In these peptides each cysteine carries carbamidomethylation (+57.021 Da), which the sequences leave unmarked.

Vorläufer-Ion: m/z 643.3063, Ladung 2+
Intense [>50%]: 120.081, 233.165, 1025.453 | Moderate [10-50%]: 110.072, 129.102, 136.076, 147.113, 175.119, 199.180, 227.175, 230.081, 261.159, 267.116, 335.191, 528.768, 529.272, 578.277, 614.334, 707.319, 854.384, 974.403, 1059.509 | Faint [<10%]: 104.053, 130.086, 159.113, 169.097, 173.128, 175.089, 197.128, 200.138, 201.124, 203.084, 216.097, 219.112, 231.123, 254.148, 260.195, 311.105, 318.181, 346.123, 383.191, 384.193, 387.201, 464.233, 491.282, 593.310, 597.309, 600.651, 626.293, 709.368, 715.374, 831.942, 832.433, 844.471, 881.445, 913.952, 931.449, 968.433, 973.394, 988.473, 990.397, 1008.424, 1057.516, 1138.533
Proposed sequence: FLGNFENESTK
Estimated confidence: secure, 99%
Calculated mass: 1284.5986 Da; Precursor mass error: -0.5 ppm; Backbone bonds with an ion: 9 of 10; Protein: EF-hand domain-containing protein (PSYICH_LOCUS15239, A0A9P0D7L9); Location: 173-183; Species: Psylliodes chrysocephalus; Measured neutral mass: 1284.598 Da; Order not shown by the fragments: S9-T10
Assignments:
mz,ion
120.081,imm. F
129.102,y1-H2O
130.086,y1-NH3
147.113,y1
233.165,a2
261.159,b2
318.181,b3
335.191,y3
464.233,y4
578.277,y5
707.319,y6
854.384,y7
968.433,y8
1008.424,y9-NH3
1025.453,y9
1138.533,y10

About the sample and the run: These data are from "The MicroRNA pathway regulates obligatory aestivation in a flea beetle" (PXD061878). Sample species: Psylliodes chrysocephalus. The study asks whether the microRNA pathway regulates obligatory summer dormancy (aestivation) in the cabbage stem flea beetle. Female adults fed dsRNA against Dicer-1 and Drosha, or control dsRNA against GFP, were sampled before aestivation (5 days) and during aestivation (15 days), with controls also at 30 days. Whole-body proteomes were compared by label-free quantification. Experimental condition: material: whole body, adult females (pool of 4). Proteolysis: trypsin. The instrument was Q Exactive, and the fragmentation method was HCD.